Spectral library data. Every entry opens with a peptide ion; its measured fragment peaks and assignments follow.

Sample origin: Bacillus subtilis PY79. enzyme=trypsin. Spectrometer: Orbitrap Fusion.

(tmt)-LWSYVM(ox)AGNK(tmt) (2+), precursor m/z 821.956
110.071	16	?
136.076	19	immonium Y
159.092	15	immonium W
176.160	47	?
188.160	43	?
229.167	22	?
230.171	434	cleaved tag
248.181	219	?
259.267	999	?
273.213	23	?
288.237	13	?
301.245	16	?
313.245	11	?
315.260	138	a(1)
343.255	179	b(1)
346.218	17	?
376.277	91	y(1)
419.173	15	?
457.298	18	?
458.283	28	?
486.321	11	?
490.321	19	y(2)
501.340	47	a(2)
523.349	10	?
529.335	95	b(2)
545.314	15	?
547.342	84	y(3)
556.368	13	?
560.363	10	?
580.367	22	?
588.373	25	a(3)
598.360	21	b(3)-H2O
615.366	12	?
616.367	153	b(3)
618.379	85	y(4)
658.412	30	?
701.417	146	y(5)-CH4SO
725.408	11	?
733.426	22	?
751.437	97	a(4)
755.430	10	?
757.439	12	?
761.423	33	b(4)-H2O
779.431	124	b(4)
789.959	180	parent-CH4SO++
800.486	66	y(6)-CH4SO
850.506	111	a(5)
878.500	88	b(5)
891.554	46	?
961.540	51	b(6)-CH4SO
963.547	55	y(7)-CH4SO
1032.575	21	b(7)-CH4SO
1050.582	82	y(8)-CH4SO
1079.536	14	?
1236.661	82	y(9)-CH4SO
1349.738	15	?
1420.779	84	?
1620.170	13	?
Est. probability: 0.99

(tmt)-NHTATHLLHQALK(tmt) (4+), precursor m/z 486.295
110.072	120	immonium H
158.137	11	?
175.119	16	?
176.160	19	?
178.235	12	?
188.160	16	?
227.143	20	?
230.171	164	cleaved tag
241.140	15	b(2)++
248.181	124	?
251.151	12	?
259.264	608	?
317.259	13	?
344.214	44	b(1)
368.223	13	?
376.277	120	y(1)
429.304	14	?
481.273	23	b(2)
489.361	53	y(2)
558.345	16	?
559.434	25	?
560.399	61	y(3)
564.310	27	b(3)-H2O
578.351	40	?
582.322	22	b(3)
587.430	21	?
649.376	12	?
653.361	12	b(4)
671.430	13	y(4)-NH3
688.458	63	y(4)
716.473	69	?
736.398	14	b(5)-H2O
741.416	39	?
754.407	18	b(5)
790.487	21	?
813.455	52	?
825.516	14	y(5)
845.462	26	?
851.542	29	?
863.470	40	a(6)
870.460	38	?
873.455	39	b(6)-H2O
879.537	35	?
891.468	52	b(6)
923.485	16	?
941.496	14	?
976.562	12	a(7)
986.539	16	b(7)-H2O
1004.547	41	b(7)
1053.616	16	?
1069.584	24	?
1081.611	37	?
1099.622	84	b(8)-H2O
1123.604	32	?
1140.627	191	?
1142.622	115	?
1170.622	13	?
1227.716	53	?
1281.733	61	?
1298.751	766	?
1327.752	19	?
1456.880	999	?
1720.017	34	?
1878.150	36	?
Est. probability: 0.90

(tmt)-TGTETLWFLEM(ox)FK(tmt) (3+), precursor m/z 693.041
110.071	55	?
120.081	288	immonium F
136.076	37	?
159.092	493	immonium W
176.160	34	?
187.087	32	?
195.077	26	?
215.140	27	int. TL
230.171	255	cleaved tag
233.165	69	int. FL-CO
243.135	24	int. LE
248.181	150	?
259.075	31	?
259.265	641	?
261.160	28	int. FL
275.175	27	?
289.134	27	?
303.695	40	?
306.161	32	?
374.184	32	?
376.277	397	y(1)
388.241	27	b(2)
402.179	81	?
433.299	36	?
459.201	55	?
479.283	25	?
489.289	51	b(3)
507.278	136	?
523.346	391	y(2)
606.384	278	y(3)-CH4SO
618.332	241	b(4)
629.420	63	?
649.384	42	?
665.364	105	?
670.382	135	y(3)
675.355	54	?
691.385	87	a(5)
701.370	260	b(5)-H2O
717.416	83	?
719.380	631	b(5)
733.428	49	?
735.427	333	y(4)-CH4SO
743.454	30	?
785.479	81	?
788.438	53	?
799.426	125	y(4)
804.470	200	a(6)
812.491	24	?
814.454	143	b(6)-H2O
832.465	999	b(6)
846.509	30	?
848.511	222	y(5)-CH4SO
889.485	43	?
901.484	38	?
912.509	77	y(5)
974.555	28	?
990.550	129	a(7)
995.579	142	y(6)-CH4SO
1018.544	518	b(7)
1036.555	56	?
1059.580	54	y(6)
1064.645	43	?
1137.618	25	a(8)
1165.611	109	b(8)
Est. probability: 0.99

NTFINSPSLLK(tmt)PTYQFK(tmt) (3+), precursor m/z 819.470
120.081	491	immonium F
136.076	37	immonium Y
143.082	48	?
171.077	57	?
176.160	35	?
185.093	47	int. SP
188.104	140	a(2)
188.160	38	?
198.088	174	b(2)-H2O
199.072	32	b(2)-NH3
202.083	61	int. NS
216.099	241	b(2)
221.130	54	?
228.135	29	int. IN
230.171	658	cleaved tag
233.166	109	int. FI-CO
248.182	176	?
254.115	29	?
259.270	999	?
261.161	35	int. FI
280.167	41	int. PSL-H2O
286.120	34	?
298.178	53	int. PSL
301.131	32	?
313.245	72	?
317.163	49	?
327.147	37	?
345.158	205	b(3)-H2O
346.141	35	b(3)-NH3
363.168	192	b(3)
376.278	187	y(1)
386.262	79	?
471.352	52	int. LK(tmt)
490.232	28	int. PTYQ
499.347	36	?
523.347	186	y(2)
634.381	36	y(3)-NH3
637.276	54	?
651.406	127	y(3)
671.468	38	int. SLLK(tmt)
740.526	54	?
768.522	237	int. PSLLK(tmt)
814.471	124	y(4)
855.445	42	?
855.554	68	?
891.048	87	?
915.519	72	y(5)
969.597	98	?
995.553	47	y(6)-NH3
1012.571	870	y(6)
1082.681	32	?
1212.704	99	?
1325.789	32	?
1369.828	257	y(7)
1482.913	158	y(8)
1596.001	54	y(9)
1622.959	90	?
1683.031	82	y(10)
1780.084	315	y(11)
1849.107	31	y(12)-H2O
1867.118	168	y(12)
1964.135	70	y(13)-NH3
1981.161	167	y(13)
2094.247	45	y(14)
Est. probability: 0.99